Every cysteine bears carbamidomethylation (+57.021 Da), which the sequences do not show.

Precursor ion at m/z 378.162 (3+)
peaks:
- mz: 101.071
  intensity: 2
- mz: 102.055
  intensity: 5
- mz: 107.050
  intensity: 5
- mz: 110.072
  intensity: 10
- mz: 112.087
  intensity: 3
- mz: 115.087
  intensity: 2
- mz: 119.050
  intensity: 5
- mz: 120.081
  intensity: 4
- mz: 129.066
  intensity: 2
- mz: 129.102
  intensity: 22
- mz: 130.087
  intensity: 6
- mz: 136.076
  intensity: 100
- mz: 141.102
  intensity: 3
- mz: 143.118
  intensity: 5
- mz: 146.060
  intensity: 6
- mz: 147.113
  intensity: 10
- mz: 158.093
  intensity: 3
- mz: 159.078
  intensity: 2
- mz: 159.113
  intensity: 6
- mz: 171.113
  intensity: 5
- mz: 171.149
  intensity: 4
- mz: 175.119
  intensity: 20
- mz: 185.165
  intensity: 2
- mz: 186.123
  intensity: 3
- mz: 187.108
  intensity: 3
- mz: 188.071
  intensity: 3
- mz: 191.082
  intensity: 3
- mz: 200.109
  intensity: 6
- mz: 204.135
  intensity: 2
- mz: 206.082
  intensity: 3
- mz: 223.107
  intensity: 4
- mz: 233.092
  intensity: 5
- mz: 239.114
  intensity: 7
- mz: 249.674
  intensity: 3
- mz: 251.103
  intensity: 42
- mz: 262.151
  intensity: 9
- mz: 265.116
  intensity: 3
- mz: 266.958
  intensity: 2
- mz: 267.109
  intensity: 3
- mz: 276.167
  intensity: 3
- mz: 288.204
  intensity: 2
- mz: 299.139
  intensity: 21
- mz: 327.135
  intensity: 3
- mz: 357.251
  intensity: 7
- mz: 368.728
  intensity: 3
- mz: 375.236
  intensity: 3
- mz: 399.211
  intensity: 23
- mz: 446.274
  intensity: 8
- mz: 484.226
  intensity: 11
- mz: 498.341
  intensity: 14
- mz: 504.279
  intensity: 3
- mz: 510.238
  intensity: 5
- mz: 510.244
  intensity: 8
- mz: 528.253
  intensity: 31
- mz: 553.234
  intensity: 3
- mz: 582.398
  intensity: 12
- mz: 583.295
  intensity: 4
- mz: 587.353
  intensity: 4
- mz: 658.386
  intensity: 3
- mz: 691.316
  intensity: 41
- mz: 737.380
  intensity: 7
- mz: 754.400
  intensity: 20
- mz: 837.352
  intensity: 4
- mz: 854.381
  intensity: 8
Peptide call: DYYYEHSR
Posterior probability: 99%
PTMs: none
Elemental formula: C51H65N13O17
Theoretical neutral mass: 1131.4621 Da
Bond coverage: 6 of 7
Neutral mass: 1131.464 Da
Peak assignments: 175.119: y1 +R, 262.151: y2 +S, 399.211: y3 +H, 200.109: y3(2+), 528.253: y4 +E, 691.316: y5 +Y, 854.381: y6 +Y, 158.093: y1-NH3, 510.244: y4-H2O, 837.352: y6-NH3, 251.103: a2, 239.114: EH-CO internal, 267.109: EH internal, 299.139: YY-CO internal, 327.135: YY internal, 102.055: immonium E, 110.072: immonium H, 112.087: immonium R-NH3, 136.076: immonium Y

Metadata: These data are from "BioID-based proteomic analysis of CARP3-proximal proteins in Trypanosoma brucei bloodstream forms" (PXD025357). Species: Trypanosoma brucei. Recorded for this sample: material: cells; time: bloodstream form. The digestion used trypsin. The instrument was Q Exactive. Fragment m/z values are singly charged equivalents where a charge could be assigned, and as recorded otherwise.